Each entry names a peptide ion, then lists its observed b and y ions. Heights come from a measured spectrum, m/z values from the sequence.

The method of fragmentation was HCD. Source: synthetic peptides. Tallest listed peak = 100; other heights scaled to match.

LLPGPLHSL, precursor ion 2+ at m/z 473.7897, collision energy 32
peak 110.071 I=8.0 immonium H;
peak 132.102 I=17.0 y1;
peak 219.134 I=12.0 y2;
peak 227.175 I=67.0 b2;
peak 283.668 I=7.0 y5 2+;
peak 356.193 I=28.0 y3;
peak 360.706 I=100.0 y7 2+;
peak 469.277 I=2.0 y4;
peak 566.330 I=27.0 y5;
peak 623.351 I=37.0 y6;
peak 720.404 I=73.0 y7

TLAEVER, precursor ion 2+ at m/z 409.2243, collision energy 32
peak 175.119 I=16.0 y1;
peak 215.139 I=16.0 b2;
peak 286.176 I=1.0 b3;
peak 304.162 I=3.0 y2;
peak 403.230 I=15.0 y3;
peak 532.273 I=15.0 y4;
peak 603.310 I=100.0 y5;
peak 716.394 I=5.0 y6

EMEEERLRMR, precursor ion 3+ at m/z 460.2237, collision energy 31
peak 175.119 I=76.8 y1;
peak 261.090 I=10.5 b2;
peak 288.176 I=7.0 y4 2+;
peak 366.227 I=25.6 y5 2+;
peak 430.748 I=25.6 y6 2+;
peak 495.269 I=32.6 y7 2+;
peak 537.256 I=9.3 b8 2+;
peak 559.790 I=100.0 y8 2+;
peak 575.345 I=7.0 y4;
peak 602.776 I=14.0 b9 2+;
peak 625.311 I=59.3 y9 2+

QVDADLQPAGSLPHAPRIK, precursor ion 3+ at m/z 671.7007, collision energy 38
peak 147.113 I=9.0 y1;
peak 228.134 I=8.0 b2;
peak 260.197 I=2.0 y2;
peak 343.161 I=3.0 b3;
peak 361.227 I=17.0 y6 2+;
peak 409.753 I=19.0 y7 2+;
peak 414.198 I=2.0 b4;
peak 513.351 I=35.0 y4;
peak 529.225 I=3.0 b5;
peak 538.322 I=8.0 y10 2+;
peak 573.841 I=6.0 y11 2+;
peak 584.388 I=33.0 y5;
peak 622.367 I=31.0 y12 2+;
peak 721.447 I=17.0 y6;
peak 818.500 I=100.0 y7;
peak 931.584 I=9.0 y8;
peak 1018.616 I=6.0 y9;
peak 1075.637 I=18.0 y10;
peak 1146.674 I=14.0 y11;
peak 1243.727 I=48.0 y12

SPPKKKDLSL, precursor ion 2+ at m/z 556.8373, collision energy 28
peak 185.092 I=36.4 b2;
peak 219.134 I=13.6 y2;
peak 447.774 I=22.7 b8 2+;
peak 464.795 I=45.5 y8 2+;
peak 491.290 I=45.5 b9 2+;
peak 513.321 I=54.5 y9 2+;
peak 575.340 I=4.5 y5;
peak 703.435 I=9.1 y6;
peak 781.457 I=4.5 b7;
peak 831.530 I=13.6 y7;
peak 894.541 I=9.1 b8;
peak 928.583 I=100.0 y8

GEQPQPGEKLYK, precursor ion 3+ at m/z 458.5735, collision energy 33
peak 147.113 I=16.0 y1;
peak 187.071 I=39.0 b2;
peak 310.176 I=14.0 y2;
peak 315.130 I=6.0 b3;
peak 369.213 I=3.0 y6 2+;
peak 417.740 I=33.0 y7 2+;
peak 423.260 I=7.0 y3;
peak 530.295 I=14.0 y9 2+;
peak 551.355 I=7.0 y4;
peak 680.398 I=2.0 y5;
peak 737.419 I=10.0 y6;
peak 834.472 I=100.0 y7;
peak 962.531 I=2.0 y8

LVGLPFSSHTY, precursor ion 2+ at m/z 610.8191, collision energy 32
peak 182.081 I=5.0 y1;
peak 213.160 I=43.0 b2;
peak 270.181 I=88.0 b3;
peak 283.129 I=2.0 y2;
peak 383.265 I=7.0 b4;
peak 419.690 I=19.0 y7 2+;
peak 420.188 I=15.0 y3;
peak 507.220 I=10.0 y4;
peak 594.252 I=13.0 y5;
peak 741.320 I=9.0 y6;
peak 838.373 I=100.0 y7;
peak 951.457 I=3.0 y8;
peak 1008.479 I=28.0 y9;
peak 1107.547 I=8.0 y10

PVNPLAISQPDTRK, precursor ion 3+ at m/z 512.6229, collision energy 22
peak 197.128 I=28.4 b2;
peak 202.634 I=1.5 y3 2+;
peak 308.674 I=22.4 y5 2+;
peak 311.171 I=22.4 b3;
peak 404.262 I=6.0 y3;
peak 416.220 I=10.4 y7 2+;
peak 472.762 I=4.5 y8 2+;
peak 508.280 I=4.5 y9 2+;
peak 519.289 I=1.5 y4;
peak 521.308 I=4.5 b5;
peak 564.822 I=1.5 y10 2+;
peak 592.345 I=26.9 b6;
peak 613.349 I=47.8 y11 2+;
peak 616.341 I=52.2 y5;
peak 670.370 I=100.0 y12 2+;
peak 705.429 I=9.0 b7;
peak 719.904 I=14.9 y13 2+;
peak 744.400 I=4.5 y6;
peak 792.461 I=3.0 b8;
peak 831.432 I=9.0 y7;
peak 920.520 I=1.5 b9;
peak 944.516 I=1.5 y8

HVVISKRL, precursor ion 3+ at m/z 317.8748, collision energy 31
peak 132.102 I=7.6 y1;
peak 237.135 I=84.8 b2;
peak 288.203 I=27.9 y2;
peak 336.203 I=16.5 b3;
peak 416.298 I=15.2 y3;
peak 503.330 I=100.0 y4;
peak 616.414 I=65.8 y5;
peak 715.482 I=32.9 y6

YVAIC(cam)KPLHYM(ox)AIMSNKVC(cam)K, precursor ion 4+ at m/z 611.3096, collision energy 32
peak 136.075 I=100.0 immonium Y;
peak 147.113 I=19.0 y1;
peak 263.139 I=41.0 b2;
peak 307.143 I=28.0 y2;
peak 334.176 I=21.0 b3;
peak 406.212 I=10.0 y3;
peak 433.715 I=6.0 y7 2+;
peak 534.307 I=4.0 y4;
peak 612.649 I=5.0 y15 3+;
peak 648.350 I=7.0 y5;
peak 665.993 I=22.0 y16 3+;
peak 680.825 I=6.0 y11 2+;
peak 703.687 I=9.0 y17 3+;
peak 727.366 I=54.0 y18 3+;
peak 732.362 I=8.0 b12 2+;
peak 735.386 I=16.0 b6;
peak 749.354 I=9.0 y12 2+;
peak 760.389 I=10.0 y19 3+;
peak 788.904 I=6.0 b13 2+;
peak 805.896 I=4.0 y13 2+;
peak 854.425 I=37.0 y14 2+;
peak 866.422 I=31.0 y7;
peak 918.470 I=9.0 y15 2+;
peak 979.506 I=9.0 y8;
peak 998.485 I=19.0 y16 2+;
peak 1050.543 I=7.0 y9

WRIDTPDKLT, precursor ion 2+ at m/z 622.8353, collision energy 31
peak 120.066 I=5.0 y1;
peak 233.150 I=10.0 y2;
peak 343.188 I=8.0 b2;
peak 361.245 I=6.0 y3;
peak 385.203 I=3.0 b6 2+;
peak 456.272 I=2.0 b3;
peak 506.764 I=10.0 b8 2+;
peak 563.306 I=89.0 b9 2+;
peak 571.299 I=35.0 b4;
peak 573.324 I=4.0 y5;
peak 672.346 I=52.0 b5;
peak 674.372 I=3.0 y6;
peak 884.426 I=100.0 b7;
peak 1012.521 I=47.0 b8

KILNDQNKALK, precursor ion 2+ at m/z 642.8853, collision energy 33
peak 147.113 I=53.8 y1;
peak 242.186 I=23.1 b2;
peak 260.197 I=23.1 y2;
peak 459.329 I=15.4 y4;
peak 513.291 I=28.8 b9 2+;
peak 522.296 I=23.1 y9 2+;
peak 569.833 I=17.3 b10 2+;
peak 578.838 I=15.4 y10 2+;
peak 584.340 I=15.4 b5;
peak 701.430 I=17.3 y6;
peak 816.457 I=23.1 y7;
peak 826.442 I=13.5 b7;
peak 930.500 I=50.0 y8;
peak 1025.574 I=15.4 b9;
peak 1043.584 I=100.0 y9;
peak 1138.658 I=15.4 b10;
peak 1156.668 I=28.8 y10